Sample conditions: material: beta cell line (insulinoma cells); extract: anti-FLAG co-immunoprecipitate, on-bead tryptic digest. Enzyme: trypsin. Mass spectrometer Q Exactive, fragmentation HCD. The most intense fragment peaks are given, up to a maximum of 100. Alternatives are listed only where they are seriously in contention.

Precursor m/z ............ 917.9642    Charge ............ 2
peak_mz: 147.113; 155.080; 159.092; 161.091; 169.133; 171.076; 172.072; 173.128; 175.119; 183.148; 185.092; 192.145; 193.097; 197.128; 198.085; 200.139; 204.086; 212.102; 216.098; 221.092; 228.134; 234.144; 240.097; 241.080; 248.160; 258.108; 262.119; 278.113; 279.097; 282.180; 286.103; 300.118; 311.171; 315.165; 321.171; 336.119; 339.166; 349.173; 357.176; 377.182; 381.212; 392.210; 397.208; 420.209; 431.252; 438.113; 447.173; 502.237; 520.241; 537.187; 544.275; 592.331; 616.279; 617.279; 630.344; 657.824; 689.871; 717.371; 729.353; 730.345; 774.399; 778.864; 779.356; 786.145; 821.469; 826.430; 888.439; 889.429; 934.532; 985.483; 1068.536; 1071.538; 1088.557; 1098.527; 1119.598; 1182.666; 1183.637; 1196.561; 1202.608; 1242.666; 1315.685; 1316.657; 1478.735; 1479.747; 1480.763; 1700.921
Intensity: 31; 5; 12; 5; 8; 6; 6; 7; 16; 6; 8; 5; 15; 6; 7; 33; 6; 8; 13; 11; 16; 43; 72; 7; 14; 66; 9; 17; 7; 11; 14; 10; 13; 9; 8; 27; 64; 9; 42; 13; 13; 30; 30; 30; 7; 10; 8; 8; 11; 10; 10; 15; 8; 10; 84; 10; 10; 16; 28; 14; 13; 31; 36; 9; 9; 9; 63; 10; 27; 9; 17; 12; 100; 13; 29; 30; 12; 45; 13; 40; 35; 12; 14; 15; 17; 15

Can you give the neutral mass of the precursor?
Applying (m/z − 1.00728) × 2 yields 1833.914 Da.

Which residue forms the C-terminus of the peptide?
K = lysine.

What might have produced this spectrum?
EQVYNISINGSPLADSK
Posterior probability: 99%

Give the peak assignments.
y1 at 147.113, y2 at 234.144, y3 at 349.173, y4 at 420.209, y6 at 630.344, y7 at 717.371, y8 at 774.399, y9 at 888.439, y11 at 1088.557, y13 at 1315.685, y14 at 1478.735, b2 at 258.108, b3 at 357.176, b4 at 520.241, y11-NH3 at 1071.538, y12-H2O at 1183.637, b2-H2O at 240.097, b2-NH3 at 241.080, b3-H2O at 339.166, b4-H2O at 502.237, b5-H2O at 616.279, b6-H2O at 729.353, b6-NH3 at 730.345, int NG at 172.072, int SP at 185.092, int QV-CO at 200.139, int QV at 228.134, int YN at 278.113, int PLA at 282.180, int NIS at 315.165, int VYN at 377.182, int PLAD at 397.208, y14 isotope at 1479.747, y14 2nd isotope at 1480.763

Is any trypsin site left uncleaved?
The peptide contains none.

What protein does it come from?
Borealin (Cdca8, Q6AXW0), residues 217 to 233.

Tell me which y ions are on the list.
y1, y2, y3, y4, y6, y7, y8, y9, y11, y13 and y14.